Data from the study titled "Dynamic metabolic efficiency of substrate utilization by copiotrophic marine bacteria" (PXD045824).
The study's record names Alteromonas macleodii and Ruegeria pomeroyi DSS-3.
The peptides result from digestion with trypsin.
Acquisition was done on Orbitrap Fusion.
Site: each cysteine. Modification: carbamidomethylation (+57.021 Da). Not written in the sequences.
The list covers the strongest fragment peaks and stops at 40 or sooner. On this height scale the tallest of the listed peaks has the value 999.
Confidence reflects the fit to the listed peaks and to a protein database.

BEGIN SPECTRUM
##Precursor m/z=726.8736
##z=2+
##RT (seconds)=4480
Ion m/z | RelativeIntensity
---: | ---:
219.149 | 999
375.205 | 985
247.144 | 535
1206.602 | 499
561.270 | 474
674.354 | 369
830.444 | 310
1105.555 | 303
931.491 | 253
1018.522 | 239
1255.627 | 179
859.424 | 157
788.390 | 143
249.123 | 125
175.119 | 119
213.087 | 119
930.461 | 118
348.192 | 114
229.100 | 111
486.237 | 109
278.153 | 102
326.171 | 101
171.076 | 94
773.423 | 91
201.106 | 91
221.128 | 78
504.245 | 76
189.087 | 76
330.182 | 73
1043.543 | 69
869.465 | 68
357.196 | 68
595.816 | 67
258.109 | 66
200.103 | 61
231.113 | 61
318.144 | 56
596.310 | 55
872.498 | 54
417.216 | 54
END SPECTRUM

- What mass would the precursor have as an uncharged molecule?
  With 1.00728 as the proton mass, (m/z − 1.00728) × 2 = 1451.733 Da.

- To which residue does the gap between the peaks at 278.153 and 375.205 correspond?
  It works out to 97.052, which fits proline (P) (residue mass 97.053).

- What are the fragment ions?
  219.15  a2
375.21  y3
247.14  b2
1206.60  y12
561.27  y5
674.35  y6
830.44  y8
1105.56  y11
931.49  y9
1018.52  y10
249.12  internal FT
348.19  b3
229.10  internal PM
486.24  y4-H2O
278.15  y2
171.08  internal TS-H2O
773.42  y7
201.11  internal PM-CO
221.13  internal FT-CO
504.25  y4
189.09  internal TS
330.18  b3-H2O
357.20  y3-H2O
231.11  internal FT-H2O
417.22  b4-H2O

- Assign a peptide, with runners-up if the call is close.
  VFTSSTGVIGEPMK [0.99]